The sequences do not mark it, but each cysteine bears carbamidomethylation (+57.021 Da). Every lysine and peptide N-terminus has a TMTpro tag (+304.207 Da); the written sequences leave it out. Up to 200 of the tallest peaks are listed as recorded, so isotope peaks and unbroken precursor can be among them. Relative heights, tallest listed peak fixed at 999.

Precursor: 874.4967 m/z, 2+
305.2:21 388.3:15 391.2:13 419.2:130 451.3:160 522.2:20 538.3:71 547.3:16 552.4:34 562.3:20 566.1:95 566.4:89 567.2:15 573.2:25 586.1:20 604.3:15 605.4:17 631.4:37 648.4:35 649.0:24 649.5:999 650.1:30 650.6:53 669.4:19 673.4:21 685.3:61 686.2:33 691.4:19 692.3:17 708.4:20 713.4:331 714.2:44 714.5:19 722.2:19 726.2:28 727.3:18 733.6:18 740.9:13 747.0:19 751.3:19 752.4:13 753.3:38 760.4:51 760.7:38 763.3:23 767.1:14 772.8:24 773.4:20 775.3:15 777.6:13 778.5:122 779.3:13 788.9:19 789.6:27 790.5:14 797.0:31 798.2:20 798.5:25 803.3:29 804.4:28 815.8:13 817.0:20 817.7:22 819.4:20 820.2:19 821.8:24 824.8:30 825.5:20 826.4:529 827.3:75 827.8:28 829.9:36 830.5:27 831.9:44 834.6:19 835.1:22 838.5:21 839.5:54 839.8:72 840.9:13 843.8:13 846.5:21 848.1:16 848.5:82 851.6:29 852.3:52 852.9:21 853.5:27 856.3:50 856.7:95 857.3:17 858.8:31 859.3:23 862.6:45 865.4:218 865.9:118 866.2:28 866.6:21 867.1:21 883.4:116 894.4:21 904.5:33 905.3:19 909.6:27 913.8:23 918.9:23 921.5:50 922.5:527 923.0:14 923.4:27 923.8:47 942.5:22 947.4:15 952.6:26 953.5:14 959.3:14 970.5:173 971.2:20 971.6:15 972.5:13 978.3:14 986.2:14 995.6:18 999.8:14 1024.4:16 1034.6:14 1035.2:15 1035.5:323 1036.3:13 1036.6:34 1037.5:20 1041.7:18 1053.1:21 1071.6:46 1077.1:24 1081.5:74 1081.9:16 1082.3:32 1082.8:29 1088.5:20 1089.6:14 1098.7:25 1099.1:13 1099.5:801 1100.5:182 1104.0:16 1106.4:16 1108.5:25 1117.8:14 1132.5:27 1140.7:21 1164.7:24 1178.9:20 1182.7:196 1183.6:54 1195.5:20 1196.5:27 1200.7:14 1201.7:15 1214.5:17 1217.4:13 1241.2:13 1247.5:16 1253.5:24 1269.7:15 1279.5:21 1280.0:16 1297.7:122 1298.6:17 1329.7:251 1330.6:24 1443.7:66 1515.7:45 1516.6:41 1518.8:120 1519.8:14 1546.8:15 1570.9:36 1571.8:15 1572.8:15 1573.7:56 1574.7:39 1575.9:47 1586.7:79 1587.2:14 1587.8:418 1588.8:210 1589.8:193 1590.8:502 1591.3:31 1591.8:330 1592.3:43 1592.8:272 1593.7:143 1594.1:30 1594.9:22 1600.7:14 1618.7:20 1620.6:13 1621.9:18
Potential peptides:
#1 NFFLGSEPTK - 99%
Molecular formula: C69[13C]14H128N14[15N]4O22
Theoretical neutral mass: 1746.9802 Da
Matched intensity: 48%
Backbone bonds with an ion: 9 of 9
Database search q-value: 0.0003
Measured neutral mass: 1746.979 Da
Order taken from the database: none
Fragment ions: 419.2 is b1 | 451.3 is y1 | 538.3 is a2 | 552.4 is y2 | 566.4 is b2 | 567.2 is b2 13C | 631.4 is y3-H2O | 649.5 is y3 | 685.3 is a3 | 713.4 is b3 | 760.4 is y4-H2O | 778.5 is y4 | 798.5 is a4 | 826.4 is b4 | 827.3 is b4 13C | 848.5 is y5-NH3 | 883.4 is b5 | 904.5 is y6-H2O | 905.3 is y6-H2O 13C | 922.5 is y6 | 942.5 is a6 | 952.6 is b6-H2O | 970.5 is b6 | 1035.5 is y7 | 1071.6 is a7 | 1081.5 is b7-H2O | 1099.5 is b7 | 1100.5 is b7 13C | 1164.7 is y8-H2O | 1182.7 is y8 | 1183.6 is y8 13C | 1297.7 is b9 | 1298.6 is b9 13C | 1329.7 is y9 | 1330.6 is y9 13C

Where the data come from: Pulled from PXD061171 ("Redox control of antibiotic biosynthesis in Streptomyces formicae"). The sample material stems from Streptomyces formicae. Sample details: material: whole-cell biomass; medium: SFM agar; time: 5 days growth. Proteins were proteolysed with trypsin. Run on Orbitrap Eclipse, fragmented with CID. Fragment m/z values are accurate only to about 0.5.